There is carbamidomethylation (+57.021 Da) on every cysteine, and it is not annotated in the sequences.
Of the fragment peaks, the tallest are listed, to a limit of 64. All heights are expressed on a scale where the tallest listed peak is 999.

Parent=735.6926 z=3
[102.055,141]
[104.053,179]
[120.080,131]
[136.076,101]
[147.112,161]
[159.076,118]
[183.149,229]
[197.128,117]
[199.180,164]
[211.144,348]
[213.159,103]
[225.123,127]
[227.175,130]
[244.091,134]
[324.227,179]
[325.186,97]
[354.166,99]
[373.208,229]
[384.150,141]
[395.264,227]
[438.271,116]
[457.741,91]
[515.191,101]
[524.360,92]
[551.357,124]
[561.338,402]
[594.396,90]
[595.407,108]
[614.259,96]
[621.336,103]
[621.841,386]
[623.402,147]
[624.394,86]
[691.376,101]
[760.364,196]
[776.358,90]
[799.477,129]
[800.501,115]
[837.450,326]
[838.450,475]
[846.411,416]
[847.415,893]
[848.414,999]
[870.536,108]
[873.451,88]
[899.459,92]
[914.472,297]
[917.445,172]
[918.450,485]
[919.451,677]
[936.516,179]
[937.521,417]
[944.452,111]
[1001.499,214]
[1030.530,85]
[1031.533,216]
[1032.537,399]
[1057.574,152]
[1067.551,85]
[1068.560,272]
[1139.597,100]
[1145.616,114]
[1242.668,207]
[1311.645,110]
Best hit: IIAEGGSAGGMLM[Oxidation]GAIANMAPEK
Probability: 0.85
Modified residues: oxidation on M13 | Calculated mass: 2204.0639 Da | Error: -3.6 ppm | Matched intensity: 12% | Backbone bonds with an ion: 7 of 22 | Measured neutral mass: 2204.056 Da | Stretches of unproven order: A3-M11, L12-M13, G14-A15, A17-A20, P21-E22
Marked peaks: 102.055 imm(E); 104.053 imm(M); 147.112 y(1); 199.180 a(2); 227.175 b(2); 373.208 y(3); 760.364 y(7); 873.451 y(8); 944.452 b(11); 1001.499 y(10)
Probably co-isolated: GGLPLLAPMSEVAGR, charge 2, m/z 734.40; its peaks: 325.186 b(4); 438.271 b(5); 551.357 b(6); 846.411 y(8); 917.445 y(9); 937.521 b(10); 1030.530 y(10)

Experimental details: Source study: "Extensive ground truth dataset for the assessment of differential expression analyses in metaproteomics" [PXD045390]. The digestion used trypsin. Spectra were recorded on Orbitrap Exploris 480 using HCD fragmentation.